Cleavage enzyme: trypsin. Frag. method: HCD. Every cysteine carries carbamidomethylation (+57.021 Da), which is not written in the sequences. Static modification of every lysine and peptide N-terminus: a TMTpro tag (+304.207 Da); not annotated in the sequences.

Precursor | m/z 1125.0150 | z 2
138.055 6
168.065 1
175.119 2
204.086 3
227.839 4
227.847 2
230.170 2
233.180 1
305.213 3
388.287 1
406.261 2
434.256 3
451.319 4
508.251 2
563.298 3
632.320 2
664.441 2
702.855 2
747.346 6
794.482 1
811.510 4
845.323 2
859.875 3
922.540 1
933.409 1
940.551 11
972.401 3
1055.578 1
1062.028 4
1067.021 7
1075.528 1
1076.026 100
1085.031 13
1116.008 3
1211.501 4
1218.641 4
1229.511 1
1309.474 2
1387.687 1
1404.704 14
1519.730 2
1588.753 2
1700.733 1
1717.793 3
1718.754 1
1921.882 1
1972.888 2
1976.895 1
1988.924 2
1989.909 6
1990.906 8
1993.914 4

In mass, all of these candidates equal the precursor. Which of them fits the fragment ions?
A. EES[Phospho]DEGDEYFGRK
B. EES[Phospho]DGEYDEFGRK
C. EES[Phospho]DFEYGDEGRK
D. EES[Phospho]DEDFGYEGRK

B fits best. Counting the matched b and y ions gives 10 for A, 13 for B, 8 for C and 8 for D.

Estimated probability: 99%
Peak annotations:
intact tag	305.213
a1	406.261
b1	434.256
y1	451.319
b2	563.298
b3-H3PO4	632.320
y3	664.441
y9^2	702.855
b4-H3PO4	747.346
y4-NH3	794.482
y4	811.510
b4	845.323
y5-H2O	922.540
b6-H3PO4	933.409
y5	940.551
y6	1055.578
precursor-H3PO4^2	1076.026
precursor-H2O^2	1116.008
b8-H3PO4	1211.501
y7	1218.641
b8	1309.474
y9-NH3	1387.687
y9	1404.704
y10	1519.730
y11-H3PO4	1588.753
b12-H3PO4	1700.733
y12-H3PO4	1717.793